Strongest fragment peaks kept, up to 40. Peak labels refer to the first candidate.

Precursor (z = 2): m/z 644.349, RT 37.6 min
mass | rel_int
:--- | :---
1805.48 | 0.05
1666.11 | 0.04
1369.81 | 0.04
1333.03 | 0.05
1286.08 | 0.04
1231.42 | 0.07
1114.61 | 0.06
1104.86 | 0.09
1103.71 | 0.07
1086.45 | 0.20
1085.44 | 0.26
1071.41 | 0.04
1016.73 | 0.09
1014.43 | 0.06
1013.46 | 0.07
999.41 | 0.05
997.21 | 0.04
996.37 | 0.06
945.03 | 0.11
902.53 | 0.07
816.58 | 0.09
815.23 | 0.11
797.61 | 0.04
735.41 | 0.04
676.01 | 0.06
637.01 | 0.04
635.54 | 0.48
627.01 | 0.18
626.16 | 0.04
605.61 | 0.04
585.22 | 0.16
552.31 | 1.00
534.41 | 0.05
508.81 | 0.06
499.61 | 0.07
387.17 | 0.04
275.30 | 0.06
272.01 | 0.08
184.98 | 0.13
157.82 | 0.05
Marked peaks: b2 (184.98), b3 (272.01), y2 (275.30), y8++ (508.81), y9++ (552.31), y4 (585.22), p-H2O++ (635.54), y6-H2O (797.61), y6 (815.23), y7 (902.53), b9-NH3 (996.37), b9-NH3 isotope (997.21), y8-NH3 (999.41), b9 (1013.46), y8 (1016.73), y9-H2O (1085.44), y9-H2O isotope (1086.45), y9 (1103.71)
Best match: AISNSTEFYKK (0.99)
Theoretical neutral mass: 1286.6507 Da
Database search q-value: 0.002
Protein: Phasin domain-containing protein (dnm_047690, A0A975GPD3)
Position in protein: 54-64
Species: Desulfonema magnum
Order not shown by the fragments: A1-I2, T6-E7, F8-Y9

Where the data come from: Species of origin: Desulfonema magnum str. Montpellier. The sample: material: cells; medium: butyrate; extract: whole-cell lysate, in-solution tryptic digest (shotgun). The enzyme used for digestion was trypsin. Instrument: Bruker Daltonics amaZon series. The fragment scans are low resolution (about ±0.5 m/z).